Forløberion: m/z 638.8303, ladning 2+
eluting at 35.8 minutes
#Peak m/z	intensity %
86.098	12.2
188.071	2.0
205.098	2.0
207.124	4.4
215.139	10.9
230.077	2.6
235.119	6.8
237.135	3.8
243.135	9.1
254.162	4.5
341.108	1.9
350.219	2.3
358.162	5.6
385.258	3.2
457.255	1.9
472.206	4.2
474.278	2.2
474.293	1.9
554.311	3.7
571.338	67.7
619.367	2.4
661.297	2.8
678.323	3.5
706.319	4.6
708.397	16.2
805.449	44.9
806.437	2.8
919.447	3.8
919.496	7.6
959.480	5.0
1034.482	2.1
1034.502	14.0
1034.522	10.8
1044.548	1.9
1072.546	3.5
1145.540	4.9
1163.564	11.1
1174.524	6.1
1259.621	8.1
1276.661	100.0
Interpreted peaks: 205.10 [y1 +W]; 571.34 [y4 +PRL]; 708.40 [y5 +H]; 805.45 [y6 +P]; 919.50 [y7 +N]; 1034.52 [y8 +D]; 1163.56 [y9 +E]; 243.14 [b2 +IE]; 358.16 [b3 +D]; 472.21 [b4 +N]; 706.32 [b6 +PH]; 959.48 [b8 +PR]; 457.26 [y3-NH3]; 554.31 [y4-NH3]; 215.14 [a2]; 678.32 [a6]; 207.12 [internal-PH-CO]; 230.08 [internal-DN]; 235.12 [internal-PH]; 254.16 [internal-PR]; 86.10 [imm(L/I)]
Peptide matches:
#1 IEDNPHPRLW: 99%
PTMs: none
Monoisotopic mass: 1275.6360 Da
Protein's organism: Homo sapiens
Residues the ladder does not order: P7-R8

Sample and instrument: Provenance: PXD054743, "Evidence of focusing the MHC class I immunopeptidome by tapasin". Origin (species): Homo sapiens. Experimental condition: strain: LCL 721.220; material: B-lymphoblast cell line; genotype: HLA-B*44:02 with tapasin; extract: MHC class I immunoaffinity purified peptides, acid eluted; fraction: 7. Undigested sample; no protease applied. Acquired on TripleTOF 5600.